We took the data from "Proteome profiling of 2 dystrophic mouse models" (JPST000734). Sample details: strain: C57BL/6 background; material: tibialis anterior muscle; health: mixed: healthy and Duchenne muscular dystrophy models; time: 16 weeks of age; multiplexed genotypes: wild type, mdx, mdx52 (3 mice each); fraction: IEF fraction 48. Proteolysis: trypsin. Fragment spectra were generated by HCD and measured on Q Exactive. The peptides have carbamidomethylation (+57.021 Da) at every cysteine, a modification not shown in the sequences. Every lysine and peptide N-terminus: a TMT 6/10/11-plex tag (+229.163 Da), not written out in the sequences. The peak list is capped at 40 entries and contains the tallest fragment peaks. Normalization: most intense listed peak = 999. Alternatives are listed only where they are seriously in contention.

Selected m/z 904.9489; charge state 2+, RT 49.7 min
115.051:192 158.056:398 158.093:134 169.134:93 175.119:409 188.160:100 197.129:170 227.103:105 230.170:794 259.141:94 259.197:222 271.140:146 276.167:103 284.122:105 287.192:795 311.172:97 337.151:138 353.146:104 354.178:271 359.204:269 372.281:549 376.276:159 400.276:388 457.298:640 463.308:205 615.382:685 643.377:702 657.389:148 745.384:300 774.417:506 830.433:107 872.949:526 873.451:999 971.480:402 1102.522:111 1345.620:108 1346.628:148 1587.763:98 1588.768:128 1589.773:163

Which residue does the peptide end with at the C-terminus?
R = arginine.

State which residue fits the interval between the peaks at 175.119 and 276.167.
A difference of 101.048 is observed; it matches threonine (T), residue mass 101.048.

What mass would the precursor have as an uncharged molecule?
1807.883 Da, found by subtracting 1.00728 from the m/z and multiplying the difference by 2.

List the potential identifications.
GIGWMPEGSIEM(ox)TR
How sure: 0.98
Not ruled out: n/a

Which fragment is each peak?
873.451 (precursor-64^2 M+1); 287.192 (b1); 230.170 (tag ion); 643.377 (b4); 615.382 (a4); 457.298 (b3); 372.281 (a2); 872.949 (precursor-64^2); 774.417 (b5); 175.119 (y1); 971.480 (y9-64); 400.276 (b2); 745.384 (y7-64); 359.204 (y3-64); 259.197 (a1); 1346.628 (y12-64 M+1); 158.093 (y1-17); 1102.522 (y10-64); 1345.620 (y12-64); 284.122 (internal PEG); 276.167 (y2); 259.141 (y2-17)

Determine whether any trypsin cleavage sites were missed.
None.